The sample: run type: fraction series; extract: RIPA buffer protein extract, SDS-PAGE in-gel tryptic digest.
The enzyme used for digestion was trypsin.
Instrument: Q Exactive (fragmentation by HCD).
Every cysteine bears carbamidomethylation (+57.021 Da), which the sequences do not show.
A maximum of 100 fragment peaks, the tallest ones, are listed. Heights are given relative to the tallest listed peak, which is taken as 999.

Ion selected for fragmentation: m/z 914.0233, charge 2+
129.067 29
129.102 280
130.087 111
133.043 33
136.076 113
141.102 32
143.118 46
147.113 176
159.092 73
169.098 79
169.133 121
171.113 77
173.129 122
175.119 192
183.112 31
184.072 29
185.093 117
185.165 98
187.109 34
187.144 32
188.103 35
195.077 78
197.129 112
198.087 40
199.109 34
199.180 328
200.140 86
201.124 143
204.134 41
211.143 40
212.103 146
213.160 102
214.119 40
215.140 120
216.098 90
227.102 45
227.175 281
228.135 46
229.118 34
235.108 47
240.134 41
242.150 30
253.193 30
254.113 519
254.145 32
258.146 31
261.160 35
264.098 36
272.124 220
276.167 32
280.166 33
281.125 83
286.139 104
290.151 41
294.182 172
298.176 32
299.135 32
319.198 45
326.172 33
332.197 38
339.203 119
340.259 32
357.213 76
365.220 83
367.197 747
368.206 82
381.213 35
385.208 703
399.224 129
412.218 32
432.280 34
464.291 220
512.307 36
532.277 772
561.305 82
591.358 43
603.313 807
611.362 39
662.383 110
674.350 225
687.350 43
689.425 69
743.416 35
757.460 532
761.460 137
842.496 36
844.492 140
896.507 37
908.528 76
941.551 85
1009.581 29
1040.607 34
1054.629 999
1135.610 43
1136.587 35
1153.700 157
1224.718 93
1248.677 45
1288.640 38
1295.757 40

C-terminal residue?
K, that is, lysine.

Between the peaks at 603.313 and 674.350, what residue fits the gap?
Here the gap is 71.037, a match for alanine (A) with its residue mass of 71.037.

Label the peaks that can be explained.
147.113 → y1+
294.182 → y2+
464.291 → y4+
757.460 → y7+
844.492 → y8+
1054.629 → y10+
1153.700 → y11+
185.093 → b2+
272.124 → b3+
385.208 → b4+
532.277 → b5+
603.313 → b6+
674.350 → b7+
129.102 → y1-H2O+
130.087 → y1-NH3+
254.113 → b3-H2O+
367.197 → b4-H2O+
357.213 → a4+
143.118 → int AV-CO
169.133 → int VP-CO
171.113 → int AV
173.129 → int SI-CO
183.112 → int SI-H2O
197.129 → int VP
201.124 → int SI
211.143 → int PL
242.150 → int AAV
261.160 → int IF
280.166 → int PLS-H2O
290.151 → int FAA
298.176 → int PLS
332.197 → int IFA
339.203 → int AAVP
365.220 → int PPVA
381.213 → int SPPV

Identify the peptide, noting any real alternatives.
[+42.0106]-AASIFAAVPLSPPVAVFK 0.99

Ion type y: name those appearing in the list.
y1, y2, y4, y7, y8, y10 and y11.